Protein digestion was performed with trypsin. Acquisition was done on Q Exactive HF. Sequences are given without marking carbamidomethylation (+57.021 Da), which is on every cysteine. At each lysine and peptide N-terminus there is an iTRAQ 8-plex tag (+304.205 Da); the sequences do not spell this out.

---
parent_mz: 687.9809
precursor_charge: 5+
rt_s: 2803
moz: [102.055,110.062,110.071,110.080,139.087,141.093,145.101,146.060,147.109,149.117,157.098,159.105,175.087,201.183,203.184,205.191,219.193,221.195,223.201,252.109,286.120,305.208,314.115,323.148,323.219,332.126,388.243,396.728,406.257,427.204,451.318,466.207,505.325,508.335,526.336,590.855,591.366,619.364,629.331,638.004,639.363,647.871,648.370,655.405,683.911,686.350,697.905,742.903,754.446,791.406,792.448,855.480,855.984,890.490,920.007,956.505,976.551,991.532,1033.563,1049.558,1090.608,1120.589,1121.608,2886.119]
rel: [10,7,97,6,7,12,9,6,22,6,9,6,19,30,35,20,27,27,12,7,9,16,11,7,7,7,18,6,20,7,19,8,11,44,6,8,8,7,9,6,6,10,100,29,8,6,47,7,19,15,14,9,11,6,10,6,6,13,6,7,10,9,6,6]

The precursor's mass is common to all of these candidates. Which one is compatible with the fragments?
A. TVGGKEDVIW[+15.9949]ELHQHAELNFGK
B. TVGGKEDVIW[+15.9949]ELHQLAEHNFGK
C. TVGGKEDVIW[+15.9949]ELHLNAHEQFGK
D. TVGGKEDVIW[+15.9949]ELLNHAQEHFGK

TVGGKEDVIW[+15.9949]ELLNHAQEHFGK, option D. The counts of b and y ions that match are 15 for A, 15 for B, 17 for C and 19 for D.

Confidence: probable, 90%
Interpreted peaks: 102.055 imm E | 110.071 imm H | 157.098 internal VG | 252.109 internal NH | 305.208 intact tag | 396.728 y4++ | 406.257 b1 | 451.318 y1 | 505.325 b2 | 508.335 y2 | 526.336 b5++ | 590.855 b6++ | 619.364 b4 | 629.331 y8++ | 639.363 b7-H2O++ | 648.370 b7++ | 655.405 y3 | 686.350 y9++ | 697.905 b8++ | 742.903 y10++ | 754.446 b9++ | 792.448 y4 | 855.480 b10++ | 855.984 b10++ isotope | 920.007 b11++ | 976.551 b12++ | 1049.558 y6 | 1120.589 y7